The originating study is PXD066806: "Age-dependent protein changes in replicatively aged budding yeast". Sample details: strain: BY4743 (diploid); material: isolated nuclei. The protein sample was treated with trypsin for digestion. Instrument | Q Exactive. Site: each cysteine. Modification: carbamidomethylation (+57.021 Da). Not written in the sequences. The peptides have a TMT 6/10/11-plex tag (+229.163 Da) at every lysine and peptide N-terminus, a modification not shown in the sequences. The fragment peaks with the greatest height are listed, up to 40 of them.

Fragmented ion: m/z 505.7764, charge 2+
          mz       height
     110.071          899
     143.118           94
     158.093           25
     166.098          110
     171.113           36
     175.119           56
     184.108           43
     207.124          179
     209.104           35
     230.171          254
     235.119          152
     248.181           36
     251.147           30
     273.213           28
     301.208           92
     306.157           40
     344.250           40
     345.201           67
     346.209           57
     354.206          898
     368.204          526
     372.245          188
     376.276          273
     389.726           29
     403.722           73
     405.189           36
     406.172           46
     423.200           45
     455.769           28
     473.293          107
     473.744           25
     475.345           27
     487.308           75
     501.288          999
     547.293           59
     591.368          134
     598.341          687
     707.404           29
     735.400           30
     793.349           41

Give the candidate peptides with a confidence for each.
AAEPHAVS (fairly confident)

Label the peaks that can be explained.
110.071 is Imm-H | 143.118 is AV-CO internal | 171.113 is AV internal | 207.124 is PH-CO internal | 209.104 is HA internal | 230.171 is cleaved tag | 235.119 is PH internal | 273.213 is a_1 | 301.208 is b_1 | 306.157 is PHA internal | 344.250 is a_2 | 368.204 is b_5 2+ | 372.245 is b_2 | 403.722 is b_6 2+ | 473.293 is a_3 | 501.288 is b_3 | 598.341 is b_4 | 707.404 is a_5 | 735.400 is b_5

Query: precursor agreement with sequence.
The calculated m/z is 505.7771, so the error is -1.3 ppm.